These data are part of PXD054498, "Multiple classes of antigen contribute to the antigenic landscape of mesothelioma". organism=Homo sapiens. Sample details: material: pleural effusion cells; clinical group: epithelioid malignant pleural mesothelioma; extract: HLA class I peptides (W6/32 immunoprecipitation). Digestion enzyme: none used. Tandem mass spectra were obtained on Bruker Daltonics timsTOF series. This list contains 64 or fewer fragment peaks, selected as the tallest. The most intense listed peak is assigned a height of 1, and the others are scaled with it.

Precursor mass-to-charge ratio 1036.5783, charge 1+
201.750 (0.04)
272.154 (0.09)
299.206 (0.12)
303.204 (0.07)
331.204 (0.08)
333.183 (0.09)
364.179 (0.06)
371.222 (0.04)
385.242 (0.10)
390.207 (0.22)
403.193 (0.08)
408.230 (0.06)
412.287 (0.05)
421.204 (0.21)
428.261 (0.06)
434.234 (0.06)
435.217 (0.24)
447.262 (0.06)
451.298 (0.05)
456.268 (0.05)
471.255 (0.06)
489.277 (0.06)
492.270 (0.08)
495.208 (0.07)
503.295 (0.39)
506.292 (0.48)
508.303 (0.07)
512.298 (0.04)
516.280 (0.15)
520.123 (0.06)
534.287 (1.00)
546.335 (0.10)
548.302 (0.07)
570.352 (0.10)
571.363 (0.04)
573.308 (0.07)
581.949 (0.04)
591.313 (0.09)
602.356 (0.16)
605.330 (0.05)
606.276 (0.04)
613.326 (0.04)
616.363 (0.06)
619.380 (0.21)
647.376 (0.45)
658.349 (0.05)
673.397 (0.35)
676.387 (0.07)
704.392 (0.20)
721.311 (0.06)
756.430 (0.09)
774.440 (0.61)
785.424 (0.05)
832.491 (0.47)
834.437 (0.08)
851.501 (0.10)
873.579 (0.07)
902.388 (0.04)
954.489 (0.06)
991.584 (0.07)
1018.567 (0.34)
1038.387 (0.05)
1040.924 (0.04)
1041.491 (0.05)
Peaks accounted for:
| m/z | ion |
|---|---|
| 272.15 | internal-TGI |
| 299.21 | internal-IGK |
| 333.18 | y(2) |
| 364.18 | b(3) |
| 371.22 | internal-VTGI |
| 385.24 | internal-TGII |
| 390.21 | y(3) |
| 403.19 | b(4)-H2O |
| 412.29 | internal-IIGK |
| 421.20 | b(4) |
| 503.30 | y(4) |
| 506.29 | a(5) |
| 516.28 | b(5)-H2O |
| 534.29 | b(5) |
| 616.36 | y(5) |
| 619.38 | a(6) |
| 647.38 | b(6) |
| 673.40 | y(6) |
| 676.39 | a(7) |
| 704.39 | b(7) |
| 756.43 | y(7)-H2O |
| 774.44 | y(7) |
| 832.49 | b(8) |
| 1018.57 | precursor-H2O |
Hits:
1. YVTGIIGKW | 99%
Chemical formula: C51H77N11O12
Theoretical neutral mass: 1035.5753 Da
Precursor mass error: -4.1 ppm
Matched intensity: 68%
Backbone bonds with an ion: 7 of 8
Precursor neutral mass: 1035.571 Da